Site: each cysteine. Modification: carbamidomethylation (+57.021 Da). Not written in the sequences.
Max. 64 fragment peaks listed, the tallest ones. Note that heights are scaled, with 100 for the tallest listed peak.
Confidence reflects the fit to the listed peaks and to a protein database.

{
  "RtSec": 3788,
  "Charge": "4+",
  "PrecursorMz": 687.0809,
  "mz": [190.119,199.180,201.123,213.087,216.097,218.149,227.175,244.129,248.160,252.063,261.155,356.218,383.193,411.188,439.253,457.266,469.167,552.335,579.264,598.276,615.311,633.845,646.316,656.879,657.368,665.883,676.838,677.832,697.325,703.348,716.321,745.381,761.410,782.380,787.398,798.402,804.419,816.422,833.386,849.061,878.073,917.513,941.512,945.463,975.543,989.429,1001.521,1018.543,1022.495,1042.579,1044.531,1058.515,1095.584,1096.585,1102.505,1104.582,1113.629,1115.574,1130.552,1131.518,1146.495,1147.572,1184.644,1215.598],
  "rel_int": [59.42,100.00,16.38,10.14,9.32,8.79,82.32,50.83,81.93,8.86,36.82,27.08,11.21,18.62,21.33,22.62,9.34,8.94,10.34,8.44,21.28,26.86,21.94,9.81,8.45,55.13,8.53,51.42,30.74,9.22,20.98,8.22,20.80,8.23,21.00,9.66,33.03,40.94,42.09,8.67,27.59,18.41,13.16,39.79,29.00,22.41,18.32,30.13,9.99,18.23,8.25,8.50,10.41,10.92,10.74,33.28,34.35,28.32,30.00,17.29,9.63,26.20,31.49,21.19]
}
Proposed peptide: ISSGGHYTADILHPTHGWVHTDDTK 90%
PTMs: none
Calculated monoisotopic mass: 2744.2943 Da
Intensity explained: 21%
Backbone bonds with an ion: 11 of 24
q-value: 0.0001
Organism: Nematostella vectensis
Precursor neutral mass: 2744.294 Da
Residues whose order the peaks leave open: S3-Y7, T8-D10, P14-T15, H16-V19, T21-D23, T24-K25
Ions assigned: 201.12 is b2; 248.16 is y2; 469.17 is internal-HTDD; 579.26 is y5; 598.28 is y10^2+; 676.84 is b13^2+; 697.33 is y12^2+; 716.32 is y6; 833.39 is b23^3+; 849.06 is y23^3+; 878.07 is y24^3+; 989.43 is b10; 1022.50 is y18^2+; 1102.51 is b11; 1215.60 is b12

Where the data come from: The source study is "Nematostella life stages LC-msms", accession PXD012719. Derived from Nematostella vectensis. Cleaved with trypsin. Peptides were fragmented with HCD and the spectra were recorded on Q Exactive.